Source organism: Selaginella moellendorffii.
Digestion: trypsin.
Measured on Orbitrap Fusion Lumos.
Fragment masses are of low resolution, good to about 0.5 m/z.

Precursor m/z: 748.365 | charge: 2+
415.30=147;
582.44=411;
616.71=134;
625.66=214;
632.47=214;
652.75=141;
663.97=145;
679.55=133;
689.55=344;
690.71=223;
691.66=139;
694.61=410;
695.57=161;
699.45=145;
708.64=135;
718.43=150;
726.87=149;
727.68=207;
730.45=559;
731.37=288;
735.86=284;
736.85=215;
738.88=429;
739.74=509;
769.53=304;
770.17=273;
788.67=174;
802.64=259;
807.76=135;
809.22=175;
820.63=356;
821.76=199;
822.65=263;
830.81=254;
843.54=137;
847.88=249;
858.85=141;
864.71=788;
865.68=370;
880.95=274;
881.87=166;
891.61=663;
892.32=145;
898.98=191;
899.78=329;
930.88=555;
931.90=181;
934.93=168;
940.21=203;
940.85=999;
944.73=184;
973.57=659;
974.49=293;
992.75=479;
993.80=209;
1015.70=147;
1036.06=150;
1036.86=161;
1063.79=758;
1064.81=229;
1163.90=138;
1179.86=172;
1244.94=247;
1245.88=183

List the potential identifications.
DMSVAQGLDYVAAR [0.99]

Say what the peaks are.
694.61	y6
807.76	y7
864.71	y8
992.75	y9
1063.79	y10
625.66	y12++
632.47	b6
689.55	b7
802.64	b8
1179.86	b11
415.30	b4-H2O
739.74	p-H2O++
695.57	y6 13C
865.68	y8 13C
993.80	y9 13C
1064.81	y10 13C

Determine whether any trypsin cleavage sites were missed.
No missed cleavages.